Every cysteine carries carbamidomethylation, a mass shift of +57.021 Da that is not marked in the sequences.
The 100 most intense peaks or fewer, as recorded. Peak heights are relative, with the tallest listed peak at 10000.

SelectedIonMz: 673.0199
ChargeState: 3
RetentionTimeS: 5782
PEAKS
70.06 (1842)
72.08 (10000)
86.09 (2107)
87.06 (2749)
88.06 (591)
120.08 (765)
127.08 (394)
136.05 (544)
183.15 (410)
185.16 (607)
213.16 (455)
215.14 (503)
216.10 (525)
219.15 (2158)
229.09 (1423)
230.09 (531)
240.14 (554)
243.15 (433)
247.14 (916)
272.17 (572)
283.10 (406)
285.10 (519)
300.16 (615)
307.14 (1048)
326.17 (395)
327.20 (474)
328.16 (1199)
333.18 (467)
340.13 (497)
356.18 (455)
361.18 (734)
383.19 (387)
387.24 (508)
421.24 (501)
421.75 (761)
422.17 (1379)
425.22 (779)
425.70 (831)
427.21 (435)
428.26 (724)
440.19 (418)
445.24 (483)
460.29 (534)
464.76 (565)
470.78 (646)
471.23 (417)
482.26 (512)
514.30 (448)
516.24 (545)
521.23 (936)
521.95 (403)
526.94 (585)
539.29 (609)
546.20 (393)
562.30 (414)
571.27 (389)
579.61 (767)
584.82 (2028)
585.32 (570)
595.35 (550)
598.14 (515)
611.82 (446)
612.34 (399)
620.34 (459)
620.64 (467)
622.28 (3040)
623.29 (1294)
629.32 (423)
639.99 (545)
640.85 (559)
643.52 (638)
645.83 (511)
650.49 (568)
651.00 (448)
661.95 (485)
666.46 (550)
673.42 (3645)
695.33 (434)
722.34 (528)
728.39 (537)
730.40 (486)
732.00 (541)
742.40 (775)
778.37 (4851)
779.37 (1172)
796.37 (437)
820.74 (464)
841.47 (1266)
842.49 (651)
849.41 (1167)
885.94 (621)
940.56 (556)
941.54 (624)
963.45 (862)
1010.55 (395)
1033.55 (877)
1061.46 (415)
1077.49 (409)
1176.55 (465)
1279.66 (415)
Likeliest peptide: VFGPIDVLVNNAGVTVDCK
Match confidence: 0.99
Modified residues: only the fixed ones
Mass error: +1.4 ppm
Backbone bonds with an ion: 15 of 18
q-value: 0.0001
Precursor neutral mass: 2016.038 Da
Residues the ladder does not order: G3-I5, C18-K19
Peaks accounted for:
Imm-V: 72.08
y7: 778.37
y5: 622.28
Imm-N: 87.06
a2: 219.15
Imm-L/I: 86.09
Imm-P: 70.06
int(NN): 229.09
y3: 422.17
y5 iso1: 623.29
b8: 841.47
y7 iso1: 779.37
y8: 849.41
y2: 307.14
y4: 521.23
b2: 247.14
y9: 963.45
y8^2: 425.22
Imm-F: 120.08
y6^2: 361.18
y17^2: 885.94
int(VL-CO): 185.16
b9: 940.56
y18^3: 639.99
b7: 728.39
int(NN) iso1: 230.09
int(LVN): 327.20
y11: 1176.55
int(VL): 213.16
b5: 514.30
b6: 629.32
b13-NH3: 1279.66
y10: 1077.49
int(GPID): 383.19

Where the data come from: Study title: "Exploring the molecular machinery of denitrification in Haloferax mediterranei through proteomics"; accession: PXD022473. The sample was sourced from Haloferax mediterranei ATCC 33500. Experimental condition: strain: R-4 (ATCC 33500); material: membrane fraction (detergent micelles); genotype: wild type; treatment: anaerobic with 50 mM nitrate (denitrifying); time: 6 days anaerobic incubation; medium: 20% salt water with 0.5% yeast extract; extract: Triton X-100 solubilised membrane proteins; method: reversed-phase peptide LC, positive ESI QTOF, Auto MS/MS. Protease used: trypsin. Fragmentation technique: CID.